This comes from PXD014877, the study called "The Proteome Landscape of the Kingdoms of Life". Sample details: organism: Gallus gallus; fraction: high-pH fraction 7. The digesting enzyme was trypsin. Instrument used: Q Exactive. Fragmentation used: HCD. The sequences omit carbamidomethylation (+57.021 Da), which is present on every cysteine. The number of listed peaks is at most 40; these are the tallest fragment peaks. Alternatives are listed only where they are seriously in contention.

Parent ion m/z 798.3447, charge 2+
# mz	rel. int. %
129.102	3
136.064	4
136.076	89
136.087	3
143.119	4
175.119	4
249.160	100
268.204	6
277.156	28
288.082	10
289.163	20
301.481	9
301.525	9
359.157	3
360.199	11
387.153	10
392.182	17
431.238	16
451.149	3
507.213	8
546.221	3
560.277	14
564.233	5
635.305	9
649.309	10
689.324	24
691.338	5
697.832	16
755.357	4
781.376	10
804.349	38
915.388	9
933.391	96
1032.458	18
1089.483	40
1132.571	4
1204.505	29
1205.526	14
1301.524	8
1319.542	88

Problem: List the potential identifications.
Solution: YLDDGVEDEEAAGGR
Reliability: 99%

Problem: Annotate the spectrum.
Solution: 136.076: imm(Y), 175.119: y1, 249.160: a2, 277.156: b2, 288.082: int. DDG, 289.163: y3, 360.199: y4, 387.153: int. DDGV, 392.182: b3, 431.238: y5, 507.213: b4, 546.221: b5-H2O, 560.277: y6, 564.233: b5, 689.324: y7, 804.349: y8, 915.388: y9-H2O, 933.391: y9, 1032.458: y10, 1089.483: y11, 1204.505: y12, 1301.524: y13-H2O, 1319.542: y13

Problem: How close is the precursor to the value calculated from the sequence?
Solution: Compared with the calculated m/z (798.3446), the error amounts to +0.1 ppm.

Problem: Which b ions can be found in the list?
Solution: b2, b3, b4 and b5.

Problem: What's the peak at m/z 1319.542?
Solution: m/z 1319.542: y13, the last 13 residues (DDGVEDEEAAGGR), charge 1+.

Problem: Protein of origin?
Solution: Terpene cyclase/mutase family member (LSS, A0A8V0YMK4, Gallus gallus), residues 38 to 52.